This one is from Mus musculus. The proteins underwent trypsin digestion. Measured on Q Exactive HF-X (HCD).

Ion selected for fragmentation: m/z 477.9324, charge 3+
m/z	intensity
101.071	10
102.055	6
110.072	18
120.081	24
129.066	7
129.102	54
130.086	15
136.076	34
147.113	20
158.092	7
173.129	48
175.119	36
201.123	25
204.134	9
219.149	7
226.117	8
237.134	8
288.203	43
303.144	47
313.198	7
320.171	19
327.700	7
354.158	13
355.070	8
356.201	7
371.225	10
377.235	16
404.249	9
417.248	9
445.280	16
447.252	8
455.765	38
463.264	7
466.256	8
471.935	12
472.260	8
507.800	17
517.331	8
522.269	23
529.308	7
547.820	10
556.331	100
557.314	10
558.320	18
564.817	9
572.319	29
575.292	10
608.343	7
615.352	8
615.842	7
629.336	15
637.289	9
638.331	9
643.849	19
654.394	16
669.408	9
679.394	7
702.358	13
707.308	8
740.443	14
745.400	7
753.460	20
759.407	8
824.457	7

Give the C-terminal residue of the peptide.
Arginine (R)

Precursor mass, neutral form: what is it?
1430.775 Da [(m/z − 1.00728) × 3].

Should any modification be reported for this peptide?
No, nothing to report.

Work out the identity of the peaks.
101.071 -> a2, 102.055 -> E immonium, 120.081 -> F immonium, 129.066 -> b2, 158.092 -> y1-NH3, 175.119 -> y1, 313.198 -> b6²⁺, 356.201 -> b4, 447.252 -> b9-NH3²⁺, 455.765 -> b9²⁺, 471.935 -> parent-H2O³⁺, 472.260 -> parent-NH3³⁺, 522.269 -> y4, 529.308 -> b10²⁺, 564.817 -> b11²⁺, 608.343 -> y10-NH3²⁺, 629.336 -> b12²⁺, 637.289 -> y5, 643.849 -> y11-NH3²⁺, 679.394 -> b7-NH3

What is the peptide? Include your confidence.
GAARLRAVDFAER
Probability: 99%
Probably mixed in: TVVHLLSGK (2+, m/z 477.29): 147.113 -> y1, 201.123 -> b2, 204.134 -> y2, 404.249 -> y4, 517.331 -> y5, 654.394 -> y6, 753.460 -> y7